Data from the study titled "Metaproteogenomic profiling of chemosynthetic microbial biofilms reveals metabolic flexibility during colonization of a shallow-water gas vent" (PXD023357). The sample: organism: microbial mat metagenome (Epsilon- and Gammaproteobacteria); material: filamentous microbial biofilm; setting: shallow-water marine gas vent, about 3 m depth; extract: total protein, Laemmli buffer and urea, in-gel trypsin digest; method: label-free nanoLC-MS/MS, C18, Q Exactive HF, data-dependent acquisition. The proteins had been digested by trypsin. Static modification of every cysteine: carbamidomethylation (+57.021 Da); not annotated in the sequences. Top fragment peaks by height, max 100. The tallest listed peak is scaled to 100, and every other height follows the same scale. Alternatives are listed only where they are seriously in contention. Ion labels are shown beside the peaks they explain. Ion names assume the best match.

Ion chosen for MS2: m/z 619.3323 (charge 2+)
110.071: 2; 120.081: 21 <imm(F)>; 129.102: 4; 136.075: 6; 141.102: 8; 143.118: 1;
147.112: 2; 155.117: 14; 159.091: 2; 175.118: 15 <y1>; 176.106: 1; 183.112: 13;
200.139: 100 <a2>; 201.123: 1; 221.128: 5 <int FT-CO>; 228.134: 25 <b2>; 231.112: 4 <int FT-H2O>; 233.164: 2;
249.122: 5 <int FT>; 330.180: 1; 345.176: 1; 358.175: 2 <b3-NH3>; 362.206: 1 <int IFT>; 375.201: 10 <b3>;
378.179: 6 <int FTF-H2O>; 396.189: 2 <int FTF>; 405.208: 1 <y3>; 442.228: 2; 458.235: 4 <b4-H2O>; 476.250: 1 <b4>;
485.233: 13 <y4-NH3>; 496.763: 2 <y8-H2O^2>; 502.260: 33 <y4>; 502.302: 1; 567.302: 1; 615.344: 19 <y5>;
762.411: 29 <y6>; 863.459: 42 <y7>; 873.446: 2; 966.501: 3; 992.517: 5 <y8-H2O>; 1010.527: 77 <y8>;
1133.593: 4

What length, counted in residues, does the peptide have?
The peptide has 10 residues.

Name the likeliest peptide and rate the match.
NIFTFLPTER (firm)

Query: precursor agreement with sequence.
Compared with the calculated m/z (619.3324), the error amounts to -0.2 ppm.

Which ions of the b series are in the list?
b2, b3 and b4.

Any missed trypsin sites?
There are none.